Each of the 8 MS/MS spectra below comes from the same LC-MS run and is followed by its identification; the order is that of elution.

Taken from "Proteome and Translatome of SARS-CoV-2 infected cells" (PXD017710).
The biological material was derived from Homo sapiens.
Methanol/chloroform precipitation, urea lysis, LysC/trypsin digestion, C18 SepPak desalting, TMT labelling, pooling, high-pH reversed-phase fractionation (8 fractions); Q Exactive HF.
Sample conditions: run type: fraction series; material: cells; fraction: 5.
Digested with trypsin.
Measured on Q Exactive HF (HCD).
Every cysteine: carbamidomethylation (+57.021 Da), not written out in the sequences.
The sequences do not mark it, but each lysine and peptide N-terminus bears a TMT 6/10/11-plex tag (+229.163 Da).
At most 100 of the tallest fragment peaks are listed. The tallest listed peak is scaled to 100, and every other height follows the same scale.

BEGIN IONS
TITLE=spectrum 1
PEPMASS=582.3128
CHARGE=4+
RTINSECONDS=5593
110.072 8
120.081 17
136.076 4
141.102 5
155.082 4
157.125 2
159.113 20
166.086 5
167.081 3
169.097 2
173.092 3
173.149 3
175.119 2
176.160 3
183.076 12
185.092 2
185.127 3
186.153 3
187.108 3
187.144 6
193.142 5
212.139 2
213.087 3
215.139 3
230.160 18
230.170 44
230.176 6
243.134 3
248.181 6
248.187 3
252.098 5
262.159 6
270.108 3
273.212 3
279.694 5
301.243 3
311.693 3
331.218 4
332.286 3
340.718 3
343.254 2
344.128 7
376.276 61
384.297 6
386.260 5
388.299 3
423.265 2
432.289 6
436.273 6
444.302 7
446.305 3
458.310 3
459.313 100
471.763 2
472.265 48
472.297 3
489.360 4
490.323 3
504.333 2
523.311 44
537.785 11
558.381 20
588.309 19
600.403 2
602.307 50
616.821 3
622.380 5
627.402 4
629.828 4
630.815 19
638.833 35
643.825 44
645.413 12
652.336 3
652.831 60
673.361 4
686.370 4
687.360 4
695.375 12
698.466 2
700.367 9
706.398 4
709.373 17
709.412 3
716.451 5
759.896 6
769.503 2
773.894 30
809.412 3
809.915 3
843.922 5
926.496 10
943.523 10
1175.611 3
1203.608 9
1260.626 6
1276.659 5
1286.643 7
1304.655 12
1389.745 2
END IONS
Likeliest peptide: TIRPMDMETIEASVM(+15.99)K (confidence 99%)
PTMs: oxidation on M15 | Elemental formula: C93[13C]8H174N22[15N]2O31S3 | Bond coverage: 13 of 15 | From protein: Pyruvate dehydrogenase E1 component subunit beta, mitochondrial (PDHB, P11177) | Precursor neutral mass: 2325.222 Da | Stretches of unproven order: P4-D6
Fragment annotation: {"y2-CH4SO": 459.31, "y1": 376.28, "b9++": 652.83, "b8++": 602.31, "b6++": 472.27, "y2": 523.31, "b9-H2O++": 643.83, "cleaved tag": 230.17, "b11++": 773.89, "y3-CH4SO": 558.38, "int(SV-CO)": 159.11, "y2-CH4SO++": 230.16, "b10++": 709.37, "y4-CH4SO": 645.41, "b9": 1304.66, "b7++": 537.79, "b6": 943.52, "b6-NH3": 926.50, "b10-H2O++": 700.37, "b8": 1203.61, "int(PMD)": 344.13, "b2": 444.30, "b9-H2O": 1286.64, "y2++": 262.16, "int(TI-CO)": 187.14, "a9": 1276.66, "y3": 622.38, "y5-CH4SO": 716.45, "b13-H2O++": 843.92, "y3-CH4SO++": 279.69, "b1": 331.22, "y3++": 311.69, "b12++ iso1": 809.92, "y4": 709.41, "b12++": 809.41, "int(SV)": 187.11, "b4-NH3++": 340.72, "a8": 1175.61, "int(IE)": 243.13, "int(TI)": 215.14, "int(SV-H2O)": 169.10, "b3": 600.40}

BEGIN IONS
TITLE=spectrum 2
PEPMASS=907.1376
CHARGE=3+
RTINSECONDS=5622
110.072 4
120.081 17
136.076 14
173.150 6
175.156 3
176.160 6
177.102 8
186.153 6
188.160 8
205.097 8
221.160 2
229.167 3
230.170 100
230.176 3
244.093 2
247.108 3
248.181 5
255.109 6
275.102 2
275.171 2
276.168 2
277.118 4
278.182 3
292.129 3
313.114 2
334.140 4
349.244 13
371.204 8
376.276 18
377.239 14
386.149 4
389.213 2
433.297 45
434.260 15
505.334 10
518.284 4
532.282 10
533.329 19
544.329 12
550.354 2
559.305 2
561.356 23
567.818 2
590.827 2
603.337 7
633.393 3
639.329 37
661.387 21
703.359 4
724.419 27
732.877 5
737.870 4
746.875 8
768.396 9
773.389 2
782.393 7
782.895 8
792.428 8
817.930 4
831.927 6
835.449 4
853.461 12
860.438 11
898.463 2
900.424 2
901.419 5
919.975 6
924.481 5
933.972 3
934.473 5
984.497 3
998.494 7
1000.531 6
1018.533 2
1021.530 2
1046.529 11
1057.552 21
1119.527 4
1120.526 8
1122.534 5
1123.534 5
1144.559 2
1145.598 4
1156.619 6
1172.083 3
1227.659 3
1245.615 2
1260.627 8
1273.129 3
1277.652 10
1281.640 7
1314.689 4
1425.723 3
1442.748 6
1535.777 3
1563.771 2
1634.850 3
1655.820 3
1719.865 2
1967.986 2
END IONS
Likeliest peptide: FGVQMDRVDQSAVGFEYQGK (confidence 99%)
PTMs: only the fixed ones | Elemental formula: C115[13C]8H189N29[15N]2O36S | Bond coverage: 17 of 19 | From protein: Src substrate cortactin (CTTN, Q14247) | Precursor neutral mass: 2718.391 Da | Stretches of unproven order: D6-R7, V8-D9
Fragment annotation: {"cleaved tag": 230.17, "y2": 433.30, "b9++": 639.33, "y4": 724.42, "y3": 561.36, "b4": 661.39, "y7": 1057.55, "b3": 533.33, "y1": 376.28, "imm(F)": 120.08, "b2": 434.26, "b1": 377.24, "imm(Y)": 136.08, "a1": 349.24, "y5": 853.46, "y3-NH3": 544.33, "b14++": 860.44, "b7-NH3": 1046.53, "a3": 505.33, "b7++": 532.28, "b9": 1277.65, "b5": 792.43, "b9-NH3": 1260.63, "int(GF)": 205.10, "b11++": 746.88, "int(DRV)": 371.20, "b12++ iso1": 782.90, "int(GF-CO)": 177.10, "b12++": 782.39, "b16++": 998.49, "b13++": 831.93, "y6": 1000.53, "y8": 1156.62, "y11": 1442.75, "b15++ iso1": 934.47, "b8-NH3": 1145.60, "int(GFE)": 334.14, "y10": 1314.69, "y5-H2O": 835.45, "b10++": 703.36, "b11-H2O++": 737.87, "int(FE)": 277.12, "a4": 633.39, "int(YQ)": 292.13, "y9": 1227.66, "y19++": 1172.08, "b15++": 933.97, "y11-NH3": 1425.72, "a12": 1535.78, "y14-NH3++": 898.46, "b12-H2O++": 773.39, "b12": 1563.77, "b14": 1719.87, "int(DQ)": 244.09}

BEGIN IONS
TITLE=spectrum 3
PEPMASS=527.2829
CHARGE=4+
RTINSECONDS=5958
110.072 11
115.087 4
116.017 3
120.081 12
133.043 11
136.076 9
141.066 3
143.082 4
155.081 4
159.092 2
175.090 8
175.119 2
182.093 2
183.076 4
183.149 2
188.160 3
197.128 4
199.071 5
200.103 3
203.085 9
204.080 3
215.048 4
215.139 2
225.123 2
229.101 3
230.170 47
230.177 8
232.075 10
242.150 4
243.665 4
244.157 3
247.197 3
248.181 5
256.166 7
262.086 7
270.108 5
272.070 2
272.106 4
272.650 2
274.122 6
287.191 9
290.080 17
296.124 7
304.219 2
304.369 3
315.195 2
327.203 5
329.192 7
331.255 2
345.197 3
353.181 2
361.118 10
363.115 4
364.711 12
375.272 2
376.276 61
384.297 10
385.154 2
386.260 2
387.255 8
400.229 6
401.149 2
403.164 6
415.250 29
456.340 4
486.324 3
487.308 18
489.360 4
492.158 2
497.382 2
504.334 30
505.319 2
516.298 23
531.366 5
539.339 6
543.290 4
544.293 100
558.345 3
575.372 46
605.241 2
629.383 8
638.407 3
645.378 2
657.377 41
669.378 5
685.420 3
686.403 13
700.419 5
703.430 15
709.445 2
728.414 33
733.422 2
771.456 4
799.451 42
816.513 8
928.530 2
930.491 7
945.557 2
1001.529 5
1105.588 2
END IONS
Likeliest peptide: GQELAAMACELQAQK (confidence 99%)
PTMs: only the fixed ones | Elemental formula: C83[13C]8H154N22[15N]2O28S2 | Bond coverage: 14 of 14 | From protein: Periplakin (PPL, O60437) | Precursor neutral mass: 2105.102 Da | Stretches of unproven order: none
Fragment annotation: {"b3": 544.29, "y1": 376.28, "cleaved tag": 230.17, "y3": 575.37, "b6": 799.45, "b4": 657.38, "b5": 728.41, "y2": 504.33, "b2": 415.25, "a3": 516.30, "y2-NH3": 487.31, "int(CE)": 290.08, "y4": 703.43, "y4-NH3": 686.40, "imm(C(cam))": 133.04, "int(AC)": 232.08, "int(ACE)": 361.12, "b1": 287.19, "int(AM)": 203.09, "a4": 629.38, "int(AM-CO)": 175.09, "y5": 816.51, "a2": 387.26, "b7": 930.49, "int(CE-CO)": 262.09, "int(LAA)": 256.17, "int(CEL)": 403.16, "int(AAM)": 274.12, "b8": 1001.53, "a5": 700.42, "int(MAC)": 363.12, "int(AA-CO)": 115.09, "int(AA)": 143.08, "a6": 771.46, "int(LQ)": 242.15, "y2-H2O": 486.32, "y3-NH3": 558.35, "y2-NH3++": 244.16, "y4-H2O": 685.42, "int(QA)": 200.10, "int(AC-CO)": 204.08, "y6": 945.56, "int(CE-H2O)": 272.07, "int(MACE)": 492.16, "int(CEL-H2O)": 385.15, "y7": 1105.59, "y6-NH3": 928.53}

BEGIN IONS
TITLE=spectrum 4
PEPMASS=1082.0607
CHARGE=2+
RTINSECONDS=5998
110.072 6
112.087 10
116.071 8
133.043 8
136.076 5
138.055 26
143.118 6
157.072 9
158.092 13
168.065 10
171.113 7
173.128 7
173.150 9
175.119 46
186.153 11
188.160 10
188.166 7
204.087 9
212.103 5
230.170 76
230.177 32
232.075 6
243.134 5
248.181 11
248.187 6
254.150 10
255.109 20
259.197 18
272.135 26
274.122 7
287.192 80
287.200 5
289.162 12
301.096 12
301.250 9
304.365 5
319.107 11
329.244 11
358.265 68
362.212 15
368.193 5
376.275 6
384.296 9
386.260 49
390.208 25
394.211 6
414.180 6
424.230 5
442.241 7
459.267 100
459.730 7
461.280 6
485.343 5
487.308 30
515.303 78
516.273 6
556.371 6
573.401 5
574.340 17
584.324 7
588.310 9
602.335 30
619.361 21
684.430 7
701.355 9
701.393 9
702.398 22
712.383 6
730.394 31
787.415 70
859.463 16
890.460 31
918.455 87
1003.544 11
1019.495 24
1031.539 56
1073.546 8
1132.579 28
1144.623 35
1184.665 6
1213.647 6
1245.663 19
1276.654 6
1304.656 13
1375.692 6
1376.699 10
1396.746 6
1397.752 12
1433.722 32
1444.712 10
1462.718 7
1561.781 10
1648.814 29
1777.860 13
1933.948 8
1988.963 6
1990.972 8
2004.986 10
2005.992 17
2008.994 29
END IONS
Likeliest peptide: GVESQGMLLCASIEGINR (confidence 99%)
PTMs: only the fixed ones | Elemental formula: C87[13C]4H156N25[15N]O30S2 | Bond coverage: 16 of 17 | From protein: Tyrosine--tRNA ligase, cytoplasmic (YARS1, P54577) | Precursor neutral mass: 2162.107 Da | Stretches of unproven order: G15-I16
Fragment annotation: {"y4": 459.27, "b7": 918.46, "b1": 287.19, "b3": 515.30, "cleaved tag": 230.17, "b6": 787.42, "a2": 358.27, "b8": 1031.54, "b2": 386.26, "y1": 175.12, "b9": 1144.62, "y13": 1433.72, "b5": 730.39, "a7": 890.46, "a3": 487.31, "b4": 602.34, "y15": 1648.81, "y10": 1132.58, "y2-NH3": 272.14, "y9": 1019.50, "a5": 702.40, "y11": 1245.66, "a1": 259.20, "a4": 574.34, "y8": 859.46, "b10": 1304.66, "y16": 1777.86, "y1-NH3": 158.09, "y2": 289.16, "int(CAS-H2O)": 301.10, "a8": 1003.54, "int(CAS)": 319.11, "b12-H2O": 1444.71, "y12": 1376.70, "y14": 1561.78, "imm(R-NH3)": 112.09, "y6": 701.39, "y5": 588.31, "imm(C(cam))": 133.04, "p-NH3++": 1073.55, "y4-NH3": 442.24, "b12": 1462.72, "b4-H2O": 584.32, "int(LC)": 274.12, "int(GI)": 171.11, "int(CA)": 232.08, "a10": 1276.65, "int(GI-CO)": 143.12, "b5-H2O": 712.38, "b11": 1375.69, "int(IE)": 243.13}

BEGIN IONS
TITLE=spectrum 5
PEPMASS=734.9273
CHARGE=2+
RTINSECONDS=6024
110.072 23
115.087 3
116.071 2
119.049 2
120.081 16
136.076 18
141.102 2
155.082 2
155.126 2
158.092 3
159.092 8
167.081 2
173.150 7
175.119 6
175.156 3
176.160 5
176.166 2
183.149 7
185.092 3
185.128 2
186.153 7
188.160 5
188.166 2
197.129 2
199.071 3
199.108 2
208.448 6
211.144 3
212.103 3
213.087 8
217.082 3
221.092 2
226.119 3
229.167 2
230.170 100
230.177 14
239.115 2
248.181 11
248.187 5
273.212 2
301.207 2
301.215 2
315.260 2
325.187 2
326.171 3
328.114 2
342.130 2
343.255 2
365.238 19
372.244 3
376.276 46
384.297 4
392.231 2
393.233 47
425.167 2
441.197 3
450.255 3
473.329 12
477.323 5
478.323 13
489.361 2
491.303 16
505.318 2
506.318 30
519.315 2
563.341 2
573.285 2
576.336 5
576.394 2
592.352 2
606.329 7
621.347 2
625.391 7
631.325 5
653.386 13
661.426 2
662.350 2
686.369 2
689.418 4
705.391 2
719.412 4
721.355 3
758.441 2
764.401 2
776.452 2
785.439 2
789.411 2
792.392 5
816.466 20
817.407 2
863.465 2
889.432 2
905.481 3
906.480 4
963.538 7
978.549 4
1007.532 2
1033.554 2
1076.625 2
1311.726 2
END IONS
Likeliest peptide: YIFPLDDK (confidence 99%)
PTMs: only the fixed ones | Elemental formula: C65[13C]8H111N11[15N]2O18 | Bond coverage: 7 of 7 | From protein: Protein mono-ADP-ribosyltransferase PARP4 (PARP4, Q9UKK3) | Precursor neutral mass: 1467.840 Da | Stretches of unproven order: none
Fragment annotation: {"cleaved tag": 230.17, "b1": 393.23, "y1": 376.28, "b2": 506.32, "y5": 816.47, "a1": 365.24, "imm(Y)": 136.08, "y2": 491.30, "imm(F)": 120.08, "b3": 653.39, "a2": 478.32, "a3": 625.39, "int(PL-CO)": 183.15, "y6": 963.54, "y3": 606.33, "y4": 719.41, "b6": 978.55, "int(PL)": 211.14, "int(PLD)": 326.17, "int(PLDD)": 441.20, "y7": 1076.63}

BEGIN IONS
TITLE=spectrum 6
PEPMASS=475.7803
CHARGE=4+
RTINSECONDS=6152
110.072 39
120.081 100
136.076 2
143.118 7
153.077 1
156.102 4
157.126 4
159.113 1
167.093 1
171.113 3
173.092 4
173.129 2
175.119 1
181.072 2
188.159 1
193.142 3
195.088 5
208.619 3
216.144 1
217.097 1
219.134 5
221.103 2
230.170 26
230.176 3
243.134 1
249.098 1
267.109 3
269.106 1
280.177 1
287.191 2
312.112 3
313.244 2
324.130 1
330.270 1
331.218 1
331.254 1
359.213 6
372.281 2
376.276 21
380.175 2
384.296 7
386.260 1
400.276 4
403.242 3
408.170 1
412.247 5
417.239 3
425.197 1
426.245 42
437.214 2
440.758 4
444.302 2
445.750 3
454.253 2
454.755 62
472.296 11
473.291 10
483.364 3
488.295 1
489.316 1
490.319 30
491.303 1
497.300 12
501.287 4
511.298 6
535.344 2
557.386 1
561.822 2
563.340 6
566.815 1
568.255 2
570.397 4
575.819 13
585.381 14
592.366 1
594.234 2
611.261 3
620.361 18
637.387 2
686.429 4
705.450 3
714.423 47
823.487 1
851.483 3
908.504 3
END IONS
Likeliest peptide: EIIEHGIELFNK (confidence 99%)
PTMs: only the fixed ones | Elemental formula: C82[13C]8H144N18[15N]2O24 | Bond coverage: 11 of 11 | From protein: Brefeldin A-inhibited guanine nucleotide-exchange protein 2 (ARFGEF2, Q9Y6D5) | Precursor neutral mass: 1899.092 Da | Stretches of unproven order: none
Fragment annotation: {"imm(F)": 120.08, "b6++": 454.76, "b4": 714.42, "b5++": 426.25, "imm(H)": 110.07, "y2": 490.32, "cleaved tag": 230.17, "y1": 376.28, "y3-NH3": 620.36, "b3": 585.38, "b8++": 575.82, "b2": 472.30, "y2-NH3": 473.29, "int(GI-CO)": 143.12, "b7++": 511.30, "b1": 359.21, "int(HG)": 195.09, "a4": 686.43, "b5-H2O++": 417.24, "int(EH)": 267.11, "int(GI)": 171.11, "b6": 908.50, "b6-H2O++": 445.75, "b5": 851.48, "a2": 444.30, "y3": 637.39, "int(IEHG)": 437.21, "a3": 557.39, "int(EHG)": 324.13, "int(EH-H2O)": 249.10, "int(HG-CO)": 167.09, "a5": 823.49, "b8-H2O++": 566.82, "int(IE)": 243.13, "a1": 331.22}

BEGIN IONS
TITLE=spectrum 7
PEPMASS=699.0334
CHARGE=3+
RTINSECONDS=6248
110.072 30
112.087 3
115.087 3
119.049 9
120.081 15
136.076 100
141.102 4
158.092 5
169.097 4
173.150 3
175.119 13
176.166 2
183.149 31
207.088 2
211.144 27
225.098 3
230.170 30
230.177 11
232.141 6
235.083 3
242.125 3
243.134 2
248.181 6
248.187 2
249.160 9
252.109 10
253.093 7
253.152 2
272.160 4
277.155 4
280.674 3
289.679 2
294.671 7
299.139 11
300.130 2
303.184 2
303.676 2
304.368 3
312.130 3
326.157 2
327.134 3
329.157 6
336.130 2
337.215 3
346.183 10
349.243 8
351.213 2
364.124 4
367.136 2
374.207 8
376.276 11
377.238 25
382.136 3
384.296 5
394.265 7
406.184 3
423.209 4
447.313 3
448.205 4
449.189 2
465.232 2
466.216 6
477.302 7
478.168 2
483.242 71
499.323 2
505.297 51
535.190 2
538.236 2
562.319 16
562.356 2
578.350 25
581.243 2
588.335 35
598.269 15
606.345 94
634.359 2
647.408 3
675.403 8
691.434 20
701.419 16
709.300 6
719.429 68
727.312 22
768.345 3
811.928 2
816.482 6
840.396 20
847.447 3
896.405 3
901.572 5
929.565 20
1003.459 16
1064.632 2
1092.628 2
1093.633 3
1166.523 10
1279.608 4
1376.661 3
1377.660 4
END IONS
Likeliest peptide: FQTIPLYYIEDHNGR (confidence 99%)
PTMs: only the fixed ones | Elemental formula: C94[13C]4H144N23[15N]O27 | Bond coverage: 14 of 14 | From protein: Ribosome biogenesis protein BMS1 homolog (BMS1, Q14692) | Precursor neutral mass: 2094.078 Da | Stretches of unproven order: none
Fragment annotation: {"imm(Y)": 136.08, "b3": 606.35, "y4": 483.24, "b4": 719.43, "b2": 505.30, "b3-H2O": 588.34, "int(IP-CO)": 183.15, "cleaved tag": 230.17, "imm(H)": 110.07, "int(IP)": 211.14, "a3": 578.35, "b1": 377.24, "y6": 727.31, "b6": 929.57, "y7": 840.40, "a4": 691.43, "b4-H2O": 701.42, "y8": 1003.46, "y5": 598.27, "imm(F)": 120.08, "y1": 175.12, "int(YY-CO)": 299.14, "y3": 346.18, "y9": 1166.52, "int(HN)": 252.11, "int(LY-CO)": 249.16, "int(PLY)": 374.21, "a1": 349.24, "a2": 477.30, "int(DH)": 253.09, "y4-NH3": 466.22, "y6-H2O": 709.30, "y3-NH3": 329.16, "y2": 232.14, "b5": 816.48, "a6": 901.57, "y1-NH3": 158.09, "y10": 1279.61, "int(LY)": 277.16, "y11 iso1": 1377.66, "int(EDH-H2O)": 364.12, "int(DH-CO)": 225.10, "int(EDH)": 382.14, "y11": 1376.66, "imm(R-NH3)": 112.09, "y4++": 242.13, "int(YY)": 327.13, "b7 iso1": 1093.63, "int(IE)": 243.13, "b7": 1092.63, "a7": 1064.63, "y5-NH3": 581.24, "y4-H2O": 465.23, "int(DHN)": 367.14}

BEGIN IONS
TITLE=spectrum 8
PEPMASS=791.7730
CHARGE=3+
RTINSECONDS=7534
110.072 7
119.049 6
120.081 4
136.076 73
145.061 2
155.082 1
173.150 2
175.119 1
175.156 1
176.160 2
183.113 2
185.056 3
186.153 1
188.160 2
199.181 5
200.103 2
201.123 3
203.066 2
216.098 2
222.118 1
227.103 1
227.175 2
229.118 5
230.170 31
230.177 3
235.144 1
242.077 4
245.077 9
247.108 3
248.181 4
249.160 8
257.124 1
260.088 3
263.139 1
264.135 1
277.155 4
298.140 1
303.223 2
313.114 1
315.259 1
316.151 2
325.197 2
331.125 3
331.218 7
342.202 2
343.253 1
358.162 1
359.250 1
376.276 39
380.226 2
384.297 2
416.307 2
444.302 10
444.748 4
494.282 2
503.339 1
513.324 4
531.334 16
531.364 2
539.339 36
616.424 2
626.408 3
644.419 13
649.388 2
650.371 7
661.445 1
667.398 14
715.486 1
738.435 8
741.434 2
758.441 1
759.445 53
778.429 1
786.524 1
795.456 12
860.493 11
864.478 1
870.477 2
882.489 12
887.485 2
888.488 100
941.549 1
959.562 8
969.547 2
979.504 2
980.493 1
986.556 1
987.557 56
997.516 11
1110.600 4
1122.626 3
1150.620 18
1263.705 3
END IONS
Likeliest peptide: TLSLDEVYLIDSGAQYK (confidence 99%)
PTMs: only the fixed ones | Elemental formula: C102[13C]8H175N21[15N]2O34 | Bond coverage: 16 of 16 | From protein: Xaa-Pro aminopeptidase 1 (XPNPEP1, Q9NQW7) | Precursor neutral mass: 2372.297 Da | Stretches of unproven order: none
Fragment annotation: {"b6": 888.49, "imm(Y)": 136.08, "b7": 987.56, "b5": 759.45, "y1": 376.28, "y2": 539.34, "cleaved tag": 230.17, "b8": 1150.62, "b3": 531.33, "y3": 667.40, "b4": 644.42, "y5": 795.46, "y6": 882.49, "y7": 997.52, "a6": 860.49, "b2": 444.30, "int(DE)": 245.08, "a7": 959.56, "int(YL-CO)": 249.16, "y4": 738.44, "b1": 331.22, "y3-NH3": 650.37, "int(LI-CO)": 199.18, "int(LD)": 229.12, "int(DSG-H2O)": 242.08, "y8": 1110.60, "int(YL)": 277.16, "b3-H2O": 513.32, "int(DSGA)": 331.13, "int(DS-H2O)": 185.06, "a8": 1122.63, "b4-H2O": 626.41, "int(LS)": 201.12, "b9": 1263.71, "int(DSG)": 260.09, "a4": 616.42, "int(LI)": 227.18, "int(SLD)": 316.15, "int(AQ)": 200.10, "int(LS-H2O)": 183.11, "y3-H2O": 649.39, "a1": 303.22, "int(SGA)": 216.10, "b7-H2O": 969.55, "int(SG)": 145.06, "b5-H2O": 741.43, "y7-H2O": 979.50, "int(DS)": 203.07, "b6-H2O": 870.48, "int(LID)": 342.20, "a2": 416.31, "y5-NH3": 778.43, "int(VY)": 263.14, "y7-NH3": 980.49, "a3": 503.34, "int(SLD-H2O)": 298.14, "y6-H2O": 864.48, "int(VY-CO)": 235.14, "int(GAQ)": 257.12, "y1-NH3": 359.25, "int(LDE)": 358.16}